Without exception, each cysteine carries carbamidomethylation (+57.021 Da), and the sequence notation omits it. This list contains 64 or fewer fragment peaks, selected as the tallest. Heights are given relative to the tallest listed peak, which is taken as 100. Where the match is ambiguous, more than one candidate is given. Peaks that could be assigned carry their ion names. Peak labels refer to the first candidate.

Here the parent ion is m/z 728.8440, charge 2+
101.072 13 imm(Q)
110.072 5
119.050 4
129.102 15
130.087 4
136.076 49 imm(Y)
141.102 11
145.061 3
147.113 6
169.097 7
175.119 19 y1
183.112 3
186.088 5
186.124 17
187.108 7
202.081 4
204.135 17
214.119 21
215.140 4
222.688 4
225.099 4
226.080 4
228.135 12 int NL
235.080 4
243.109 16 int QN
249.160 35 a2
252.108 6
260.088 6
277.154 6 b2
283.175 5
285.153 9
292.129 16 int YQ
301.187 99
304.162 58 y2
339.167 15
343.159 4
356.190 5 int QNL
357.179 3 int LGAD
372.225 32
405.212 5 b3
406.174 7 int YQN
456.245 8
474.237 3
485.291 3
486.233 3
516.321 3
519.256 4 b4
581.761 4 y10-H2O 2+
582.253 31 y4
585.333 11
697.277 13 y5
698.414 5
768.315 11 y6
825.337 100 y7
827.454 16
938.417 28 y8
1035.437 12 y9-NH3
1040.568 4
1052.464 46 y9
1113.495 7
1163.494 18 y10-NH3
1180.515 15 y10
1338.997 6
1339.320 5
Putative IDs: {"IYQNLGADYDER": "90%"}
Molecular formula: C63H93N17O23
Intensity explained: 57%
Bonds covered: 9 of 11
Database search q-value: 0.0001
Protein: Prohibitin (BJF96_g2641, A0A2J8DCQ2)
Position in protein: 105-116
Protein's organism: Verticillium dahliae
Precursor neutral mass: 1455.673 Da

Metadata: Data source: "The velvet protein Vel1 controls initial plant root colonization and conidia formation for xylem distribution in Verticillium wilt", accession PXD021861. The sample was taken from Verticillium dahliae JR2. The sample: strain: JR2; material: mycelium; medium: potato dextrose medium; time: 72 h growth; extract: GFP-Trap affinity pull-down. Digested with trypsin. MS used: Q Exactive HF. The peak lists were processed by MaxQuant, which moves fragments of known charge to their 1+ m/z.